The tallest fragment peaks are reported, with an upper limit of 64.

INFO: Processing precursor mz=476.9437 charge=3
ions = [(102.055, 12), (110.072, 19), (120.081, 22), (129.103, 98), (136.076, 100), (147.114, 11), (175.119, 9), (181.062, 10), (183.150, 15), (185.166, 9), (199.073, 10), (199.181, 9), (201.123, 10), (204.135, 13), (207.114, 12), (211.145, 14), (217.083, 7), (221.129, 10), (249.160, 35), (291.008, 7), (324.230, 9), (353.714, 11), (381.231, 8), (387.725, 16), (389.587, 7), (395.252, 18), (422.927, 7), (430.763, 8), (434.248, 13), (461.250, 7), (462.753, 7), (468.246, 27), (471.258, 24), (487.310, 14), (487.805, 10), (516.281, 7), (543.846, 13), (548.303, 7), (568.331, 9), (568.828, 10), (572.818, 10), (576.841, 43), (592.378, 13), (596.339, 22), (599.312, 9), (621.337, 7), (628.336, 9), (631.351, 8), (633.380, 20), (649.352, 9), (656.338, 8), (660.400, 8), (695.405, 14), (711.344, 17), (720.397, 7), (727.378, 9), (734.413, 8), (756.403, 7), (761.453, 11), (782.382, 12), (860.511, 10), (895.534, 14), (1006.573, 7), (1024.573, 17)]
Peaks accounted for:
147.114 y1 +K
204.135 y2 +G
468.246 y4 +TY
596.339 y5 +K
695.405 y6 +V
895.534 y8 +SI
1024.573 y9 +E
576.841 y10++ +K
633.380 y11++ +L
621.337 b5
734.413 b6 +I
129.103 y1-H2O
1006.573 y9-H2O
568.331 y10-NH3++
516.281 b4-H2O
249.160 a2
102.055 immonium E
136.076 immonium Y
568.828 y10-NH3++ isotope
ID: YLKESIVKTYGK
Est. probability: 0.99
Chemical formula: C67H109N15O19; Theoretical neutral mass: 1427.8024 Da; Intensity explained: 49%; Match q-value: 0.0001; Observed mass: 1427.809 Da; Order taken from the database: T9-Y10
Probable second peptide in the scan: MRFLTAGESHGPK, 3+, precursor 477.58. Ions: b4 548.303, b5 649.352, y7 711.344, y8 782.382

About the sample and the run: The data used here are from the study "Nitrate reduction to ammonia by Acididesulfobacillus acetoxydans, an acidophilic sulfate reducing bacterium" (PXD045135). Species sampled: Acididesulfobacillus acetoxydans. Sample details: strain: DSM 29876; material: cells; medium: anoxic basal medium with glycerol and yeast extract; time: mid-exponential phase; treatment: sulfate as electron acceptor (20 mM sulfate). The protease used was trypsin. The instrument was Orbitrap Exploris 480, and the fragmentation method was HCD.